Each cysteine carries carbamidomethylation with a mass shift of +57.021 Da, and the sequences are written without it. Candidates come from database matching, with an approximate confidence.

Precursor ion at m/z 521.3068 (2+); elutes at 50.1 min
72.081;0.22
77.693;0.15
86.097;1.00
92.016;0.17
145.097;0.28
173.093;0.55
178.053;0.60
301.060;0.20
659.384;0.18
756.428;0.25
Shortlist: {"TALPGTLAAAR": "high"}
Monoisotopic mass: 1040.5978 Da; Error: +1.2 ppm; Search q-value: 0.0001; Order taken from the database: T1-A2, G5-R11
Fragment assignments: 86.097 is imm. L/I; 173.093 is b2; 145.097 is a2; 756.428 is y8; 659.384 is y7

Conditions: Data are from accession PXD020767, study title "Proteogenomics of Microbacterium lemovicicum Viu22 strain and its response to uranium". Organism: Microbacterium sp. LEw-1055. Conditions of this sample: strain: Viu22. Digestion was done with trypsin. Tandem mass spectra were obtained on Q Exactive HF.